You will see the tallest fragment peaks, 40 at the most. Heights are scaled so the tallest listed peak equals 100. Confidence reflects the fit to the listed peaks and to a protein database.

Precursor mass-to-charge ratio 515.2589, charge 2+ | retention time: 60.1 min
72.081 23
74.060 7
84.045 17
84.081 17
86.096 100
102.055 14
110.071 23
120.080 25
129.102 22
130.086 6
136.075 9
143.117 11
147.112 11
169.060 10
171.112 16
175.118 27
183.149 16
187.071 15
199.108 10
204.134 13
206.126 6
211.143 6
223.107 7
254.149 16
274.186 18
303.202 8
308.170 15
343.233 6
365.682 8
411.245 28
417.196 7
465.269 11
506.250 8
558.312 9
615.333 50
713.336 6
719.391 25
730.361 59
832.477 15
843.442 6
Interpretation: EGIDGFHVR - 99%
Molecular formula: C45H68N14O14
Calculated monoisotopic mass: 1028.5039 Da
Share of listed intensity explained: 69%
Backbone bonds with an ion: 7 of 8
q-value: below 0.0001
Neutral mass: 1028.503 Da
Residues the ladder does not order: E1-G2
Fragment assignments:
imm. L/I	86.096
y6	730.361
y5	615.333
y3	411.245
y1	175.118
imm. F	120.080
imm. H	110.071
imm. V	72.081
y2	274.186
imm. E-H2O	84.045
internal-GI	171.112
y5^2	308.170
b2	187.071
a1	102.055
internal-GI-CO	143.117
b2-H2O	169.060
y4	558.312
y6^2	365.682
precursor-H2O^2	506.250
y6-NH3	713.336
y7	843.442

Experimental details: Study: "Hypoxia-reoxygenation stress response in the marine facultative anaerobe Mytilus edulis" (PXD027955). The sample derives from Mytilus edulis. Sample details: material: digestive gland mitochondria; extract: phosphoprotein enrichment; treatment: normoxic control. The digestion used trypsin. Instrument for these spectra: Q Exactive.